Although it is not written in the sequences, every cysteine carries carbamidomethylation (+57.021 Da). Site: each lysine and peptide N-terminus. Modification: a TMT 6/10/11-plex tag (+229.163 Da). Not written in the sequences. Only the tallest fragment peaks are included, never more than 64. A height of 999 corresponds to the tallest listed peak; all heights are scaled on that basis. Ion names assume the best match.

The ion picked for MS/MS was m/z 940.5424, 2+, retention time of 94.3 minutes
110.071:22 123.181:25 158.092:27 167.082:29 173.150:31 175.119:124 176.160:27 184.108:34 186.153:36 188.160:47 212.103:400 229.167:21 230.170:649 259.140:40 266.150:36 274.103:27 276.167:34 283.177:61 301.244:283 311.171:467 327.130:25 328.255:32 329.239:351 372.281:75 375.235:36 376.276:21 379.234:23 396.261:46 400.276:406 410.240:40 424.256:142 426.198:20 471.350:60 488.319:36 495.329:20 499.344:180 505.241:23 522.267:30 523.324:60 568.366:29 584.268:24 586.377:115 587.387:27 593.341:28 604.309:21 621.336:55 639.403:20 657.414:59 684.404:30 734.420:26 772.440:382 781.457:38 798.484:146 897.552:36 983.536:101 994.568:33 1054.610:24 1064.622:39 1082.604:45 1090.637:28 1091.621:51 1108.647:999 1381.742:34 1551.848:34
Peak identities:
| m/z | ion |
|---|---|
| 1108.647 | y10 |
| 230.170 | intact tag |
| 311.171 | int(PNV) |
| 400.276 | b2 |
| 212.103 | int(PN) |
| 772.440 | b6 |
| 329.239 | b1 |
| 301.244 | a1 |
| 499.344 | b3 |
| 798.484 | y7 |
| 424.256 | int(PNVI) |
| 175.119 | y1 |
| 586.377 | b4 |
| 983.536 | b8 |
| 372.281 | a2 |
| 523.324 | int(PNVIV) |
| 471.350 | a3 |
| 657.414 | b5 |
| 621.336 | int(PNVPNV) |
| 1091.621 | y10-NH3 |
| 1082.604 | b9 |
| 259.140 | y2-NH3 |
| 410.240 | int(VPNV) |
| 781.457 | y7-NH3 |
| 375.235 | y3 |
| 488.319 | y4 |
| 897.552 | y8 |
| 1381.742 | y13 |
| 184.108 | int(PN-CO) |
| 1551.848 | y15 |
| 276.167 | y2 |
| 994.568 | y9-NH3 |
| 684.404 | y6-NH3 |
| 522.267 | int(PNVPN) |
| 568.366 | b4-H2O |
| 1090.637 | y10-H2O |
| 274.103 | int(SAD) |
| 587.387 | y5 |
| 158.092 | y1-NH3 |
| 327.130 | int(DPN) |
| 1054.610 | a9 |
| 426.198 | int(DPNV) |
| 639.403 | b5-H2O |
Leading candidate: VAVSADPNVPNVIVTR
Chance of being right: 0.99
Formula: C80[13C]4H143N22[15N]O25
Matched intensity: 90%
Bond coverage: 13 of 15
Source protein: Rho GDP-dissociation inhibitor 1 (Arhgdia, Q99PT1)
Location: 59-74

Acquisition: The sample was taken from Mus musculus. The study asks how loss of the kinases NDR1 and NDR2 in neurons affects brain proteostasis, endocytosis and autophagy. Hippocampi from five neuron-specific Ndr1/2 double knockout mice and five control littermates at postnatal day 20 were TMT 10-plex labelled and analysed for total proteome and phosphoproteome. Only two runs are deposited: one high-pH fraction of the total proteome acquired with two fragmentation methods. The digest was prepared with trypsin. Tandem mass spectra were obtained on Orbitrap Eclipse by means of HCD fragmentation.